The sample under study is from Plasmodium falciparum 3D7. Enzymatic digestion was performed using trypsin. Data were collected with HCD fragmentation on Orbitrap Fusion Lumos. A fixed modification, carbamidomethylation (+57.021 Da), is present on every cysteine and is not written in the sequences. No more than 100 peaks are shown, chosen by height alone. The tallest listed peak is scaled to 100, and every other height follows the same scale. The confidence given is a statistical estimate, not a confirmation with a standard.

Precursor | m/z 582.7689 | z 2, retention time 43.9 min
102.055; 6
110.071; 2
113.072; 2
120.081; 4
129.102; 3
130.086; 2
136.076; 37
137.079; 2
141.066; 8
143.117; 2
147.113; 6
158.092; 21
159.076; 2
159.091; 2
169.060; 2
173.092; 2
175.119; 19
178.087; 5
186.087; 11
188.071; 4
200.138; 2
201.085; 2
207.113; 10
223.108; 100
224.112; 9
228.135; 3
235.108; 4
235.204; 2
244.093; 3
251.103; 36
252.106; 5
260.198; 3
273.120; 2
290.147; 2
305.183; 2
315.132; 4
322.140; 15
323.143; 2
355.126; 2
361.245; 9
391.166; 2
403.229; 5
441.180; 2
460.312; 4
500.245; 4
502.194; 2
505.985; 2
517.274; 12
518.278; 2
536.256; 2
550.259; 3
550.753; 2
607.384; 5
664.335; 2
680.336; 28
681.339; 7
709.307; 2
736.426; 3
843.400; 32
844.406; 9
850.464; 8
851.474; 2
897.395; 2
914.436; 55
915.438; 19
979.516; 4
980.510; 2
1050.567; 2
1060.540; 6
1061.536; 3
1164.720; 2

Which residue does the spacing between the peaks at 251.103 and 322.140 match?
The gap is 71.037, which matches alanine (A), residue mass 71.037.

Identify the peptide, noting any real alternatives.
SYAYYNLDR
Estimated probability: 0.99

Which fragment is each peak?
- y1 +R, 175.119
- y2 +D, 290.147
- y3 +L, 403.229
- y4 +N, 517.274
- y5 +Y, 680.336
- y6 +Y, 843.400
- y7 +A, 914.436
- b2 +SY, 251.103
- b3 +A, 322.140
- y1-NH3, 158.092
- y2-NH3, 273.120
- y4-NH3, 500.245
- a2, 223.108
- int(NL-CO), 200.138
- int(YA-CO), 207.113
- int(NL), 228.135
- int(YA), 235.108
- int(YYN), 441.180
- imm. Y, 136.076
- imm. Y 13C, 137.079
- a2 13C, 224.112
- b2 13C, 252.106
- b3 13C, 323.143
- y4 13C, 518.278
- y5 13C, 681.339
- y6 13C, 844.406
- y7 13C, 915.438

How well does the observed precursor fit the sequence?
m/z (calc) = 582.7696; error = -1.3 ppm.

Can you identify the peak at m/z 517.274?
m/z 517.274 is due to y4, that is, the last 4 residues (NLDR), charge 1+.